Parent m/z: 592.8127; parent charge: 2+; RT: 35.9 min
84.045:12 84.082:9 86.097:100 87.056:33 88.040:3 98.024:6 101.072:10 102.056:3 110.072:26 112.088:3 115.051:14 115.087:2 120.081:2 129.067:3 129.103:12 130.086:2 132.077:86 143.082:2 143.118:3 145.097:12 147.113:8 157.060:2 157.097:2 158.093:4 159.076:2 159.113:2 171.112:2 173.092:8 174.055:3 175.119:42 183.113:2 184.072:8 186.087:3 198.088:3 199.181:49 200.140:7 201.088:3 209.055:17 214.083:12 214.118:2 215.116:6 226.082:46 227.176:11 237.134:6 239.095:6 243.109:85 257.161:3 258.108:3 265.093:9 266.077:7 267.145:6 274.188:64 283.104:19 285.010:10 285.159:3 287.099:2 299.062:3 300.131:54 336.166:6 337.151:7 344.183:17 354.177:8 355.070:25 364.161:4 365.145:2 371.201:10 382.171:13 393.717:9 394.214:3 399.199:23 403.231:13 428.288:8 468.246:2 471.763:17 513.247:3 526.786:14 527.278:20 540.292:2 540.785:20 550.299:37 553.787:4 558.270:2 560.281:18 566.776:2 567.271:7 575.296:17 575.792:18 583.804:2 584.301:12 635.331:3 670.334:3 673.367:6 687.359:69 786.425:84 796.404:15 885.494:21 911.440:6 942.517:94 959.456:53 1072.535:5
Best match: NQGVVHFEVR
Probability: 99%
Close rivals: n/a
Chemical formula: C52H81N17O15; Matched intensity: 57%; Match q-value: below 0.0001; Protein: Peptidase M23B (Pden_2729, A1B5L9); Organism: Paracoccus denitrificans; Neutral mass: 1183.611 Da
Peaks accounted for:
  84.045 E-H2O immonium
  87.056 a1
  101.072 Q immonium
  102.056 E immonium
  110.072 H immonium
  112.088 R-NH3 immonium
  120.081 F immonium
  129.103 internal GV-CO
  157.097 internal GV
  158.093 y1-NH3
  175.119 y1
  186.087 internal QG
  215.116 a2
  226.082 b2-NH3
  237.134 internal VH
  243.109 b2
  257.161 y2-NH3
  274.188 y2
  283.104 b3-NH3
  285.159 internal QGV
  300.131 b3
  344.183 y5^2
  382.171 b4-NH3
  393.717 y6^2
  399.199 b4
  403.231 y3
  471.763 y8^2
  513.247 internal VHFE
  526.786 y9-H2O^2
  527.278 y9-NH3^2
  550.299 y4
  583.804 prec-H2O^2
  584.301 prec-NH3^2
  635.331 b6
  670.334 y5-NH3
  687.359 y5
  786.425 y6
  885.494 y7
  911.440 b8
  942.517 y8
Probably co-isolated: IIGDNIANAER (2+, m/z 593.32): b2 227.176, y5 560.281, y6 673.367, y9 959.456, y10 1072.535

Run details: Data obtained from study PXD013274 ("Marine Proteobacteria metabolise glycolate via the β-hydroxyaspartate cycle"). Sample species: Paracoccus denitrificans PD1222. Mid-exponential cells in minimal medium with succinate or glycolate; SDS lysis with heat and sonication, TCEP reduction, iodoacetamide alkylation, SP3 cleanup, trypsin digestion, C18 desalting; LC-MS/MS on Q Exactive. Sample conditions: strain: PD1222; material: cells; time: mid-exponential phase; extract: SDS lysate, tryptic peptides (SP3). Proteolysis was carried out with trypsin. MS used: Q Exactive.